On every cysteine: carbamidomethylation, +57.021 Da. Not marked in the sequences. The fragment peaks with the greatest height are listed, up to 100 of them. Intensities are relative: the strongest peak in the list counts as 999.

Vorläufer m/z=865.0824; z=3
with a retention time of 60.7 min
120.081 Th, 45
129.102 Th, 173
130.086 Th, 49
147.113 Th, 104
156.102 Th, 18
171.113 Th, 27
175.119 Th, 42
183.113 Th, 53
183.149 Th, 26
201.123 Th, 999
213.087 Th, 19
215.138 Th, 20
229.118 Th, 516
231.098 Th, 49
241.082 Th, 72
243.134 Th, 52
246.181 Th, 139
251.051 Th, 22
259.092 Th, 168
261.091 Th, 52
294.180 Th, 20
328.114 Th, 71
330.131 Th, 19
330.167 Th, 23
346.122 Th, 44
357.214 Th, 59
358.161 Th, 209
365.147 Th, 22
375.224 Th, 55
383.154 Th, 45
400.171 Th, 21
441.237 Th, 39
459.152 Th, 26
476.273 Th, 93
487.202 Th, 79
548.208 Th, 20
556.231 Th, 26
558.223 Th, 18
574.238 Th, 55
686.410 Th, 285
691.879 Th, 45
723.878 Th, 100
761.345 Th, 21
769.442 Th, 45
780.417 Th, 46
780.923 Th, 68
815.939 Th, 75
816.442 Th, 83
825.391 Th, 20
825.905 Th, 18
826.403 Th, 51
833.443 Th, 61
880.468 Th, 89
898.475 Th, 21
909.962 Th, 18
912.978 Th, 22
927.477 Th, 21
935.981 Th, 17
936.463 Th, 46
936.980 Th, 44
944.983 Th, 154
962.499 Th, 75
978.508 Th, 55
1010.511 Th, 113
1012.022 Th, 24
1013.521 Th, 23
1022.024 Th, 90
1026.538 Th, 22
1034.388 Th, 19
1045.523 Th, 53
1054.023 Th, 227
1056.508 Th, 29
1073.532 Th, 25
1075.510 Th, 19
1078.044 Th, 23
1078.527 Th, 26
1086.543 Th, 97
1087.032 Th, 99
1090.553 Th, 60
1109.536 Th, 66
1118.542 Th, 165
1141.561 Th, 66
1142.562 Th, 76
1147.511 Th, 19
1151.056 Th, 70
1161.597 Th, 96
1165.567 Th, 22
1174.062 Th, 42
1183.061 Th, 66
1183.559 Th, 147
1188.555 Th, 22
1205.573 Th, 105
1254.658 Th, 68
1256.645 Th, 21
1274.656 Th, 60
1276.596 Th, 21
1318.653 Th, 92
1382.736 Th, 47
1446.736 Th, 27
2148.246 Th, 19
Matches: {"DLEESMEEALKLDQEM[Oxidation]PLTEVK": "secure"}
Calculated mass: 2592.2187 Da; Mass error: +2.6 ppm; From protein: AT-rich interactive domain-containing protein 4A (ARID4A, P29374); Residues: 423-444; Organism: Homo sapiens; Residues the ladder does not order: D1-L2, P17-L18
Matched peaks:
ion	m/z
y(1)	147.113
y(2)	246.181
y(3)	375.224
y(4)	476.273
y(6)	686.410
y(7)	833.443
y(8)	962.499
y(9)	1090.553
y(10)	1205.573
y(11)	1318.653
y(12)	1446.736
y(12)^2	723.878
y(13)^2	780.417
y(14)^2	815.939
y(15)^2	880.468
y(16)^2	944.983
y(17)^2	1010.511
y(18)^2	1054.023
y(19)^2	1118.542
y(20)^2	1183.061
b(2)	229.118
b(3)	358.161
b(4)	487.202
b(5)	574.238
b(9)	1034.388
y(1)-18	129.102
y(1)-17	130.086
y(3)-18	357.214
y(7)-64	769.442
y(9)-17	1073.532
y(10)-17	1188.555
y(11)-64	1254.658
y(12)-64^2	691.879
y(16)-64^2	912.978
y(16)-18^2	935.981
y(16)-17^2	936.463
y(17)-64^2	978.508
y(18)-64^2	1022.024
y(18)-17^2	1045.523
y(19)-64^2	1086.543
y(19)-18^2	1109.536
y(20)-64^2	1151.056
y(20)-18^2	1174.062
b(5)-18	556.231
a(2)	201.123
a(3)	330.167
int. TE-18	213.087
int. LT	215.138
int. TE	231.098
int. EE-18	241.082
int. LE	243.134
int. EE	259.092
int. ME	261.091
int. EEA	330.131
int. PLTE	441.237
y(13)^2 M+1	780.923
y(14)^2 M+1	816.442
y(20)^2 M+1	1183.559

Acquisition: Source species: Homo sapiens. For digestion, trypsin was used. The method of fragmentation was HCD.